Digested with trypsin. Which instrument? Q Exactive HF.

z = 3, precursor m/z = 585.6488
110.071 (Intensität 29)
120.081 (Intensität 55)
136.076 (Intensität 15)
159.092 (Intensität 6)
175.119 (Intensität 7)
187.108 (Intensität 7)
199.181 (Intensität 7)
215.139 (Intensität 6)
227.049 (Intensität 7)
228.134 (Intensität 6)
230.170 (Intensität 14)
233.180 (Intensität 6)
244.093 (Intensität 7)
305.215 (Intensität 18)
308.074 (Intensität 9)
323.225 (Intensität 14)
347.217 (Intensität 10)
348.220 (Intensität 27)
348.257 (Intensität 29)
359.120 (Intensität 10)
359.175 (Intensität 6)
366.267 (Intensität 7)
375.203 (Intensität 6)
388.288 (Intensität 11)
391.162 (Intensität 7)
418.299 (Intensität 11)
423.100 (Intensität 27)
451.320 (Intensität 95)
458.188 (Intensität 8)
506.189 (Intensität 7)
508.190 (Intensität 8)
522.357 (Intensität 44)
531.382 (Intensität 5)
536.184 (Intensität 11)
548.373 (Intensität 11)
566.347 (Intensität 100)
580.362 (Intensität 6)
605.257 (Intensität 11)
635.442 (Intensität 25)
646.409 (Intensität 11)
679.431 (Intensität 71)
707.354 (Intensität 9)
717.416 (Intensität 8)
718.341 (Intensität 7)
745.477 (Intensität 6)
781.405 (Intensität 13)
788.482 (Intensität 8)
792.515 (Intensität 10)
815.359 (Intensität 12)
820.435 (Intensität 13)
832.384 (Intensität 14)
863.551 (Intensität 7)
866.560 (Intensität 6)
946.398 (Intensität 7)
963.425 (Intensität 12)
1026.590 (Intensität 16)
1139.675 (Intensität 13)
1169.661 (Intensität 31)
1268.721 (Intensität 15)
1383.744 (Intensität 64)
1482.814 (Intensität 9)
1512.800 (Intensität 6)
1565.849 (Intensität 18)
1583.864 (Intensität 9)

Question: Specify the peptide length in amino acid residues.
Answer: 12 residues.

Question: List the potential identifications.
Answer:
#1 VDNEFLNMLLDK(+304.21)	0.99

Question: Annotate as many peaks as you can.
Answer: 566.347 [y2] | 451.320 [y1] | 679.431 [y3] | 120.081 [Imm-F] | 305.215 [tag ion] | 832.384 [b7] | 815.359 [b7-NH3] | 963.425 [b8] | 605.257 [b5] | 792.515 [y4] | 359.120 [int. DNE] | 458.188 [b4] | 391.162 [int. NEF] | 718.341 [b6] | 187.108 [a2] | 946.398 [b8-NH3] | 506.189 [int. DNEF] | 359.175 [int. LNM] | 375.203 [int. FLN]

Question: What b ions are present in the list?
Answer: b4, b5, b6, b7 and b8.

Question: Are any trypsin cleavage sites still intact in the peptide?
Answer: Missed sites: 0.

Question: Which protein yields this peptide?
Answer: Splicing factor, arginine/serine-rich 14 (Predicted) (Sugp2, A6KA71), residues 388 to 399.